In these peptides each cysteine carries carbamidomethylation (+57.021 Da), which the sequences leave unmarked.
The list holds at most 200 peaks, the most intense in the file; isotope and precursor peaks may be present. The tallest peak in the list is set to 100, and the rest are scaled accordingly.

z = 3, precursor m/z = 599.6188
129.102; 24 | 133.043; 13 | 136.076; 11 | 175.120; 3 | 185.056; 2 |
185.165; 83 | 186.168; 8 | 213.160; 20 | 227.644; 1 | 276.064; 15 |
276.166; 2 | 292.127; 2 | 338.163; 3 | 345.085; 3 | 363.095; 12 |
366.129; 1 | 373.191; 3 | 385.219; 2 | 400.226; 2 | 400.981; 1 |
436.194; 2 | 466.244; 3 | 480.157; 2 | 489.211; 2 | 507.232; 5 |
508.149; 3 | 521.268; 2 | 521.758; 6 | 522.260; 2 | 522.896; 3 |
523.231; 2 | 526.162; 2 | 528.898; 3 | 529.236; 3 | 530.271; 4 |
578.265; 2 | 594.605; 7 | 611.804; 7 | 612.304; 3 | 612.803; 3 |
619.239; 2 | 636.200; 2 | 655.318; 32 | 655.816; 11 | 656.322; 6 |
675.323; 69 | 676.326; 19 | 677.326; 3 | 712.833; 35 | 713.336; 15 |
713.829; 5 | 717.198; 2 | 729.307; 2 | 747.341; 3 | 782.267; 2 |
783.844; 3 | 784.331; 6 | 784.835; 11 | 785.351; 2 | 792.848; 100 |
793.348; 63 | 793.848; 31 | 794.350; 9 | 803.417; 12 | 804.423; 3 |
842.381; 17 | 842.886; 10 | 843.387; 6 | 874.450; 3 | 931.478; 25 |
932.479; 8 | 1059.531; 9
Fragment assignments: 133.04 -> immonium C(cam); 136.08 -> immonium Y; 175.12 -> y1+; 185.17 -> a2+; 186.17 -> a2+ isotope; 213.16 -> b2+; 276.06 -> internal CD; 276.17 -> y2+; 292.13 -> internal YQ; 338.16 -> y6++; 345.09 -> internal CDS-H2O; 363.10 -> internal CDS; 366.13 -> internal DSY; 373.19 -> b3+; 385.22 -> internal QGAK; 436.19 -> y3+; 466.24 -> y9++; 507.23 -> y4+; 521.27 -> y10-H2O++; 521.76 -> y10-NH3++; 522.26 -> y10-NH3++ isotope; 526.16 -> internal CDSY; 528.90 -> y14+++; 529.24 -> y14+++ isotope; 530.27 -> y10++; 578.27 -> y5+; 611.80 -> y11++; 612.30 -> y11++ isotope; 612.80 -> y11++ 2nd isotope; 655.32 -> y12++; 655.82 -> y12++ isotope; 656.32 -> y12++ 2nd isotope; 675.32 -> y6+; 676.33 -> y6+ isotope; 677.33 -> y6+ 2nd isotope; 712.83 -> y13++; 713.34 -> y13++ isotope; 783.84 -> y14-H2O++; 784.33 -> y14-NH3++; 784.84 -> y14-NH3++ isotope; 792.85 -> y14++; 793.35 -> y14++ isotope; 793.85 -> y14++ 2nd isotope; 794.35 -> y14++ 3rd isotope; 803.42 -> y7+; 804.42 -> y7+ isotope; 842.38 -> y15++; 842.89 -> y15++ isotope; 843.39 -> y15++ 2nd isotope; 874.45 -> y8+; 931.48 -> y9+; 932.48 -> y9+ isotope; 1059.53 -> y10+
Peptide: LVCDSYQGAKPAACTR (99%)
Modified residues: only the fixed ones
Chemical formula: C74H121N23O25S2
Mass error: +0.0 ppm
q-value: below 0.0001
Source protein: Gamma-interferon-inducible lysosomal thiol reductase (NEMVEDRAFT_v1g246231, A7SMR3)
Residues: 196-211
Protein's organism: Nematostella vectensis
Observed mass: 1795.835 Da

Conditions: The sample was prepared from Nematostella vectensis. Digestion protease: trypsin. For these measurements the instrument was Q Exactive and fragmentation was done by HCD.